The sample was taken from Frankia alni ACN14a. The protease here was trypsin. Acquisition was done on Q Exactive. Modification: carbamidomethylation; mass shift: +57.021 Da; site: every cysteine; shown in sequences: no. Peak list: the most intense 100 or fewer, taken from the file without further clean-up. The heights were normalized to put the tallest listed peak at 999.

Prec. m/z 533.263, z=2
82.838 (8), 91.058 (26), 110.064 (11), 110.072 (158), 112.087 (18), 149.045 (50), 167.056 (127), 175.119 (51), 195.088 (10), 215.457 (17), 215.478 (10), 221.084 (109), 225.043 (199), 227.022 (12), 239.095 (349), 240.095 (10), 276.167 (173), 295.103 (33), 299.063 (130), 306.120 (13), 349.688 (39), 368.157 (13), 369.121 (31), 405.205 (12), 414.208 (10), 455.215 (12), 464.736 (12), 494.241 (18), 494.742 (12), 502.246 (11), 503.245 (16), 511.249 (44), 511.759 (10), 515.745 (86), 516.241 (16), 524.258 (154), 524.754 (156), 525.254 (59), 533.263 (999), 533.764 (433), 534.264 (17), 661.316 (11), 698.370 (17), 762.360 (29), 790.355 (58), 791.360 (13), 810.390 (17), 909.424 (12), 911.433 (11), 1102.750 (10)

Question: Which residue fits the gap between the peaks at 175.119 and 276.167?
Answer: A gap of 101.048 fits threonine (T), residue mass 101.048.

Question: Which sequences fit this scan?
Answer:
#1 HTEHRETR (0.99)

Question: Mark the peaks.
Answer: 110.072: imm(H), 112.087: imm(R-NH3), 175.119: y1, 276.167: y2, 349.688: y5++, 368.157: b3, 405.205: y3, 414.208: y6++, 464.736: y7++, 524.258: parent-H2O++, 524.754: parent-NH3++, 525.254: parent-NH3++ isotope, 533.263: parent++, 533.764: parent++ isotope, 534.264: parent++ 2nd isotope, 661.316: b5, 698.370: y5, 762.360: a6, 790.355: b6, 791.360: b6 isotope, 810.390: y6-NH3, 911.433: y7-NH3